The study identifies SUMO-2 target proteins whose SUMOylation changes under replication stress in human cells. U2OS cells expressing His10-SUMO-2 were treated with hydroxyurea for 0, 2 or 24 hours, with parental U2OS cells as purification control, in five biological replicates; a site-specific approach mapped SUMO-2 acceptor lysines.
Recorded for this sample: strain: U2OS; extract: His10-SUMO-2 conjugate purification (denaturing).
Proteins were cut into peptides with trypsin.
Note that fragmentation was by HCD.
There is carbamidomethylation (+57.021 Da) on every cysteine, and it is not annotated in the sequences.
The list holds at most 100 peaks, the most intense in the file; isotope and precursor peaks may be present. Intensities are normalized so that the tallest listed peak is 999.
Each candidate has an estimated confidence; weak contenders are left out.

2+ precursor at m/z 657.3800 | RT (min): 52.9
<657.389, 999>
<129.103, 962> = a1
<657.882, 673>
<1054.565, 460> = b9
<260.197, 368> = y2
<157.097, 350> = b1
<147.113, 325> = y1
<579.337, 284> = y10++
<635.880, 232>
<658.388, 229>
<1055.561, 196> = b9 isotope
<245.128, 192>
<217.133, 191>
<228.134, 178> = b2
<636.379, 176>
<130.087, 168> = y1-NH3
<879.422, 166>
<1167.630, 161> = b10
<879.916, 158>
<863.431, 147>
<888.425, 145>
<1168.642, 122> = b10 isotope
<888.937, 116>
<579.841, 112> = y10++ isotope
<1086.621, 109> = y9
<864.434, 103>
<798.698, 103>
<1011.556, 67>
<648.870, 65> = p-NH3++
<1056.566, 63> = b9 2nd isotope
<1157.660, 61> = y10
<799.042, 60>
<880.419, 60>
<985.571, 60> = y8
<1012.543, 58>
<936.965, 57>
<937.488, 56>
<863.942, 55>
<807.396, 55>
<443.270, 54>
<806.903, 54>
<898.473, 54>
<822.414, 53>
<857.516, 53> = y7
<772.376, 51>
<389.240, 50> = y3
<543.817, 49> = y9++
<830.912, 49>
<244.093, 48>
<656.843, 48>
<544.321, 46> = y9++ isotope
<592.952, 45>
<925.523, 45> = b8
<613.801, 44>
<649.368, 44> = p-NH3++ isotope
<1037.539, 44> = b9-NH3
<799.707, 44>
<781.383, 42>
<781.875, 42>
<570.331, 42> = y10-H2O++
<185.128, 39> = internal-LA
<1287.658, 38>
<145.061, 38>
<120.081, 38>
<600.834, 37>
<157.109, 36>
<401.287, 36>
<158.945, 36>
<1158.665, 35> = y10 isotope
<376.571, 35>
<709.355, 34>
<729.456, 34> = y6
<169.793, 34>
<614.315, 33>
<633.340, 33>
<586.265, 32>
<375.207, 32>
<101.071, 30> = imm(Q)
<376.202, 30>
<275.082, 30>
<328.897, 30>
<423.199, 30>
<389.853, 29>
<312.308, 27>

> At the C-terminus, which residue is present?
Lysine (K)

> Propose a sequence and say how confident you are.
* [Carbamyl]-IATQQRLAELK, 99%

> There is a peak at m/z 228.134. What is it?
Assignment for m/z 228.134: b2, i.e. the first 2 residues (IA), charge 1+.